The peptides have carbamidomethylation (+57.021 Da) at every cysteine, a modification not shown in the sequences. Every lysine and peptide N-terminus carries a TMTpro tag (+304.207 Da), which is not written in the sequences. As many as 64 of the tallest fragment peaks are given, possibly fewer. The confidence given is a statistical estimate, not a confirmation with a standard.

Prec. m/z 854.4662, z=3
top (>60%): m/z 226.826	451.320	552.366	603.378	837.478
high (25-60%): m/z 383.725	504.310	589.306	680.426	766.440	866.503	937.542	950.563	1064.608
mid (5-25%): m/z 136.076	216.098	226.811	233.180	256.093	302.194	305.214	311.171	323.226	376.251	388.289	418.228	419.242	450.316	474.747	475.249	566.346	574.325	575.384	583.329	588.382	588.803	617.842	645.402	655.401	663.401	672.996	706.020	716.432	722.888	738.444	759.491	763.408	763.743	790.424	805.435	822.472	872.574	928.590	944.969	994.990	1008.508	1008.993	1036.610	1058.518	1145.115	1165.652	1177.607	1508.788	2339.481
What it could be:
* AQVYALNTSDGTVAWQTK, probability 99%
Elemental formula: C102[13C]14H183N25[15N]4O35
Calculated monoisotopic mass: 2560.3782 Da
Precursor error: -0.6 ppm
Share of listed intensity explained: 60%
Bond coverage: 14 of 17
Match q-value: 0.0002
Order not fixed by the main ion series: S9-T12
Explained peaks:
451.320,y1
552.366,y2
680.426,y3
866.503,y4
937.542,y5
1036.610,y6
376.251,b1
504.310,b2
603.378,b3
766.440,b4
837.478,b5
950.563,b6
1064.608,b7
1165.652,b8
663.401,y3-NH3
575.384,a3
738.444,a4
216.098,int. NT
136.076,imm. Y
305.214,whole tag

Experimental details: The protease here was trypsin. The spectra were recorded on Orbitrap Fusion Lumos.